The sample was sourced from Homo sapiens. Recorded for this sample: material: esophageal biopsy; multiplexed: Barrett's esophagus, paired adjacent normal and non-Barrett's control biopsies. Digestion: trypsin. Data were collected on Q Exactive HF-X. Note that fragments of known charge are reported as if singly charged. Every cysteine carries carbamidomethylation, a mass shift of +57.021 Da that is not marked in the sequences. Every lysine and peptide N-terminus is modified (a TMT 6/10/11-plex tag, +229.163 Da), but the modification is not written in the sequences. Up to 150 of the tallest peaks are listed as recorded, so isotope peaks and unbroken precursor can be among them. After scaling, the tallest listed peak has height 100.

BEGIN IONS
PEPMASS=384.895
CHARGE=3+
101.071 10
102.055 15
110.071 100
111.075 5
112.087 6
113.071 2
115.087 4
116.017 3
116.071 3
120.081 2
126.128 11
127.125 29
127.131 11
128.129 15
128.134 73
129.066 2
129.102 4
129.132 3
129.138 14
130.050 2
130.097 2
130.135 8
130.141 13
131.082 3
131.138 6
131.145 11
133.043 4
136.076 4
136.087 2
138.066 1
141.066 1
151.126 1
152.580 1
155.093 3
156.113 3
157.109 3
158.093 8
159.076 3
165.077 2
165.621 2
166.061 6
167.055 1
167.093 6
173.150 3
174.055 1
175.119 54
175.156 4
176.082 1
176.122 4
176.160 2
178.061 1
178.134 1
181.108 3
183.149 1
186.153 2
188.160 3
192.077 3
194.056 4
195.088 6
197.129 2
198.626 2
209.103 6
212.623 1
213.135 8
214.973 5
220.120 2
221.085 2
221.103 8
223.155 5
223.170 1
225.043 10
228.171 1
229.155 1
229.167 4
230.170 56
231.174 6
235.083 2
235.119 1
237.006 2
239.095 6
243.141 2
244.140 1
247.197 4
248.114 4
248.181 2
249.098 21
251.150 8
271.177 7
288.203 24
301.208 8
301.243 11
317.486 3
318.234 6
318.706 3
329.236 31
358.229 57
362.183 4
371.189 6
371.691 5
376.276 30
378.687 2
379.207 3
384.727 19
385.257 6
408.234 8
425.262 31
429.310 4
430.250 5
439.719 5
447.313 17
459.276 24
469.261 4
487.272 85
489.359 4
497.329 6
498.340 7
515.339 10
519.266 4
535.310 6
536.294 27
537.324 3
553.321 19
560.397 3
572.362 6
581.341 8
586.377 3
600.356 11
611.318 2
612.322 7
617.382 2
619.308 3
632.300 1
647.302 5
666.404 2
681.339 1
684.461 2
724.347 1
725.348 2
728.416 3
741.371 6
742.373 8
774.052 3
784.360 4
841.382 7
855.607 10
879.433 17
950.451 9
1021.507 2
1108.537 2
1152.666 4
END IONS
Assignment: QEIQHLR, weak, 50%; or QELQHIR, weak, 50%
Measured neutral mass: 1151.663 Da
Explained peaks (top candidate): 101.071 imm. Q, 102.055 imm. E, 110.071 imm. H, 111.075 imm. H 13C, 112.087 imm. R-NH3, 126.128 reporter, 127.125 reporter, 127.131 reporter, 128.129 reporter, 128.134 reporter, 129.132 reporter, 129.138 reporter, 130.135 reporter, 130.141 reporter, 131.138 reporter, 131.145 reporter, 157.109 y1-H2O, 158.093 y1-NH3, 175.119 y1, 176.122 y1 13C, 213.135 y3++, 223.155 HL-CO internal, 230.170 cleaved tag, 231.174 cleaved tag 13C, 251.150 HL internal, 271.177 y2-NH3, 288.203 y2, 358.229 b1, 371.189 EIQ internal, 379.207 IQH internal, 408.234 y3-NH3, 425.262 y3, 459.276 a2, 469.261 b2-H2O, 487.272 b2, 535.310 y4-H2O, 536.294 y4-NH3, 553.321 y4, 572.362 a3, 600.356 b3, 666.404 y5, 728.416 b4, 1152.666 precursor